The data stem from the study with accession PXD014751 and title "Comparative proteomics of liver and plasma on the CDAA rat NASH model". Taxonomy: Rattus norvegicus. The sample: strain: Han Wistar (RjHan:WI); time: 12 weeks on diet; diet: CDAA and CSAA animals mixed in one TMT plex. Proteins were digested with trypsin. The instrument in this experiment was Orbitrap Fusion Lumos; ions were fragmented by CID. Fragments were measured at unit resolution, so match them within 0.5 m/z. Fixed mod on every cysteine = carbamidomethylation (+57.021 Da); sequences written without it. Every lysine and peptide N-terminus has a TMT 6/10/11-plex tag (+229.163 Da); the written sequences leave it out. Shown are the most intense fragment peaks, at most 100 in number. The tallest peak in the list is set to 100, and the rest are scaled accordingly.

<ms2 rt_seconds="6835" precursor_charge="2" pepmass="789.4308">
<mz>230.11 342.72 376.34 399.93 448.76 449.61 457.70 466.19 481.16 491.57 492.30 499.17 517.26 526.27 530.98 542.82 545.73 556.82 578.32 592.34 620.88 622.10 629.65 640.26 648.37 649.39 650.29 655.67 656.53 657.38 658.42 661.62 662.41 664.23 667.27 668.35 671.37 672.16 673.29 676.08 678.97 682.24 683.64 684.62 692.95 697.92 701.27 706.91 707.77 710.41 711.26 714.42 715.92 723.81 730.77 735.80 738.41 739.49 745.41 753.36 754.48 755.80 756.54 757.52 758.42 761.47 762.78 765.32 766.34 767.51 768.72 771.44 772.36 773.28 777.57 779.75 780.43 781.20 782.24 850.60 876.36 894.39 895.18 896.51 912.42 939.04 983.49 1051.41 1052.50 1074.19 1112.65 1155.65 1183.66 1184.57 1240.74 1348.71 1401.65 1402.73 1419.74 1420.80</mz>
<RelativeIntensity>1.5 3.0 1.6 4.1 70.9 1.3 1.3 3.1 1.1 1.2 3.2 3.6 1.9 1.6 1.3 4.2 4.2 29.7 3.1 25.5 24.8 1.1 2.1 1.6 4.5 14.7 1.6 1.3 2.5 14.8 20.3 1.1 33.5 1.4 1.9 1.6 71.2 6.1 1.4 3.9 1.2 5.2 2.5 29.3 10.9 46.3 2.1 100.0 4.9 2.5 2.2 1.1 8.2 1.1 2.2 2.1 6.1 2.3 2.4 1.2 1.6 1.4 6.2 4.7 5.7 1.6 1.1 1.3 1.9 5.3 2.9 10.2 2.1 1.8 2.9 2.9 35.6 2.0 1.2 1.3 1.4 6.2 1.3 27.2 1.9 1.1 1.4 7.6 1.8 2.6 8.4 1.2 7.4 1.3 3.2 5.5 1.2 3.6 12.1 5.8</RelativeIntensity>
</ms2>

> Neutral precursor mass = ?
From (m/z − 1.00728) × 2 we get 1576.847 Da.

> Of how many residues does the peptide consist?
A total of 11 residues.

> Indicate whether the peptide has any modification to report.
No.

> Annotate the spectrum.
y5 (466.19), y7 (682.24), y9 (894.39), b2 (684.62), b4 (896.51), b6 (1112.65), b6^2+ (556.82), b7 (1183.66), b7^2+ (592.34), b8 (1240.74), b8^2+ (620.88), b9^2+ (671.37), b10^2+ (706.91), b9-18^2+ (662.41), b10-18^2+ (697.92), a2 (656.53), prec-18^2+ (780.43), b7 M+1 (1184.57)

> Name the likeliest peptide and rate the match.
- PKPDSEAGTAF, probability 99%